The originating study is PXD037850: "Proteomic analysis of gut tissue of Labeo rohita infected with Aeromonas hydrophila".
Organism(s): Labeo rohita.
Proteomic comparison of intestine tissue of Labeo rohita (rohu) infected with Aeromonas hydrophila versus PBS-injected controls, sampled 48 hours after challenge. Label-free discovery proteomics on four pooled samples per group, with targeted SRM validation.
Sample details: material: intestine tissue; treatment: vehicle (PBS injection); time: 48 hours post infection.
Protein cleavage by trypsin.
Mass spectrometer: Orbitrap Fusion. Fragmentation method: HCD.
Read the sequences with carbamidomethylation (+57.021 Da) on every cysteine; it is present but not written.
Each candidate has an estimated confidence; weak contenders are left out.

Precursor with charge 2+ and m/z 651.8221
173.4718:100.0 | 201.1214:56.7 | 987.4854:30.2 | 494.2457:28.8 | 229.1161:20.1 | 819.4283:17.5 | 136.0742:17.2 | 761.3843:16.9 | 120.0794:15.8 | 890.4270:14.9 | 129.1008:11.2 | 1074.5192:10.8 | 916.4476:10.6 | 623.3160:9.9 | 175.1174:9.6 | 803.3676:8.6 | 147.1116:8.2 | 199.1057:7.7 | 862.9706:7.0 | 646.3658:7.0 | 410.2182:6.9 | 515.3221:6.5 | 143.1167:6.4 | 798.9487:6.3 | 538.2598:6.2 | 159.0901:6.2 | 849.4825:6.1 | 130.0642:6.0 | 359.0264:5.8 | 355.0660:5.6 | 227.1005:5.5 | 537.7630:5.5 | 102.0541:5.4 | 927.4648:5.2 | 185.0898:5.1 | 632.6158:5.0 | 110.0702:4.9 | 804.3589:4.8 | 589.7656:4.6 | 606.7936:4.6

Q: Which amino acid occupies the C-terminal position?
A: R, arginine.

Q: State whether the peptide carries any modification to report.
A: No.

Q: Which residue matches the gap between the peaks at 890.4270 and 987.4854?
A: Subtraction gives 97.0584, which matches the residue mass of proline (P) (97.0528).

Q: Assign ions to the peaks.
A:
| m/z | ion |
|---|---|
| 102.0541 | immonium E |
| 175.1174 | y1 |
| 201.1214 | a2 |
| 229.1161 | b2 |
| 494.2457 | y8^2 |
| 515.3221 | y4 |
| 537.7630 | y9^2 |
| 538.2598 | y9^2+i |
| 646.3658 | y5 |
| 761.3843 | y6 |
| 890.4270 | y7 |
| 987.4854 | y8 |
| 1074.5192 | y9 |

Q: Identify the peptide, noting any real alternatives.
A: DLSPEDMVQIR (confident, 99%)

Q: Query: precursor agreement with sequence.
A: theoretical_mz=651.8216; error=+0.8 ppm.